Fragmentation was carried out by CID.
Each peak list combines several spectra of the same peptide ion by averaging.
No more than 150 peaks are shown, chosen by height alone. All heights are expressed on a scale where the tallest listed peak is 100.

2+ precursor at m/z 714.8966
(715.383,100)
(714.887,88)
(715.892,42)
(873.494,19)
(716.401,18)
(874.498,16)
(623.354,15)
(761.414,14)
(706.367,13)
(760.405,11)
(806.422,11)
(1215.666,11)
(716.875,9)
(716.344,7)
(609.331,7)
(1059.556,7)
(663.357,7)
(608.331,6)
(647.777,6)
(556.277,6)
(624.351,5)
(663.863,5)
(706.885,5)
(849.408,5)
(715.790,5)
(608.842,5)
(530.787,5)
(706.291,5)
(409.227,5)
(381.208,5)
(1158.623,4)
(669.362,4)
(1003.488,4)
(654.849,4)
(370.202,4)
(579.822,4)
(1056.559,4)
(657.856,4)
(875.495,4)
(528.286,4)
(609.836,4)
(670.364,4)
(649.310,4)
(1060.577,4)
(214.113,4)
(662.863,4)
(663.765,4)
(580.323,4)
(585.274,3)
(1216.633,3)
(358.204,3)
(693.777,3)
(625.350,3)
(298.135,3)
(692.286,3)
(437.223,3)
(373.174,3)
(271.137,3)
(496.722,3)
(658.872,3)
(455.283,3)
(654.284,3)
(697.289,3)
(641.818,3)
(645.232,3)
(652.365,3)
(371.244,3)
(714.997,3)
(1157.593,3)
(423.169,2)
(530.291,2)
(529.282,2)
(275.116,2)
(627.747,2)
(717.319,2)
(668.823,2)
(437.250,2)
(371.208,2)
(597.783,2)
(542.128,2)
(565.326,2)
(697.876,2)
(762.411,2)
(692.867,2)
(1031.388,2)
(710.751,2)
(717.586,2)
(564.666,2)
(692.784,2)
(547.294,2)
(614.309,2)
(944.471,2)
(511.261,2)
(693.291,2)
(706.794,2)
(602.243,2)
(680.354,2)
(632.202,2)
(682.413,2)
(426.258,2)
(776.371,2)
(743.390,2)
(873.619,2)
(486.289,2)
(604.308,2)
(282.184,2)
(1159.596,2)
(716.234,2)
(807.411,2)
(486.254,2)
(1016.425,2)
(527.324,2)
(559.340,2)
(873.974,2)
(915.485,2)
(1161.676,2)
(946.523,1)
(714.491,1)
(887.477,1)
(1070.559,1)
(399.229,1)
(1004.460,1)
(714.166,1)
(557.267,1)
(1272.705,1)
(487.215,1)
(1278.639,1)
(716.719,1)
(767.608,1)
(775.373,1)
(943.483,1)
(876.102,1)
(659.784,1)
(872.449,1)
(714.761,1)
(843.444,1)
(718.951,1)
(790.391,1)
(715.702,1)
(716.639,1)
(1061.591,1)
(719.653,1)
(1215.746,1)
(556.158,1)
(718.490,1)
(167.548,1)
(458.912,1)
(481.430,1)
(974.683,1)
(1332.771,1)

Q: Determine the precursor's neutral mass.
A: The value is 1427.779 Da, the product of (m/z − 1.00728) and 2.

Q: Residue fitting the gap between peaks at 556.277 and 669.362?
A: Measured gap 113.085 versus residue mass 113.084: a match to leucine or isoleucine (L/I).

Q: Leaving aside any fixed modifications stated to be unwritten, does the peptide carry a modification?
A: Nope.

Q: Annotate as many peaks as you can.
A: 214.113 (b_2); 271.137 (b_3); 370.202 (b_4); 371.208 (b_4 iso1); 399.229 (internal-VWL); 437.223 (internal-WLH); 437.250 (y_7++); 486.289 (y_4); 528.286 (a_5); 529.282 (a_5 iso1); 530.291 (y_8++); 556.277 (b_5); 579.822 (y_9++); 580.323 (y_9++ iso1); 608.331 (y_10++); 608.842 (y_10++ iso1); 623.354 (y_5); 624.351 (y_5 iso1); 625.350 (y_5 iso2); 657.856 (y_11++); 669.362 (b_6); 670.364 (b_6 iso1); 706.367 (precursor-NH3++); 714.887 (precursor++); 715.383 (precursor++ iso1); 715.892 (precursor++ iso2); 716.401 (precursor++ iso3); 743.390 (y_6-NH3); 760.405 (y_6); 806.422 (b_7); 807.411 (b_7 iso1); 873.494 (y_7); 874.498 (y_7 iso1); 875.495 (y_7 iso2); 915.485 (a_8); 943.483 (b_8); 1056.559 (b_9); 1059.556 (y_8); 1157.593 (b_10); 1158.623 (y_9); 1215.666 (y_10)

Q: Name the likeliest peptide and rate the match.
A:
1. NVGVWLHHITPR [99%]

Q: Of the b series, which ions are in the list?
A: b2, b3, b4, b5, b6, b7, b8, b9 and b10.

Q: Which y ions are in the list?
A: y4, y5, y6, y7, y8, y9, y10 and y11.

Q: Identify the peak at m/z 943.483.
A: m/z 943.483 is labelled b_8, which refers to the first 8 residues (NVGVWLHH), charge 1+.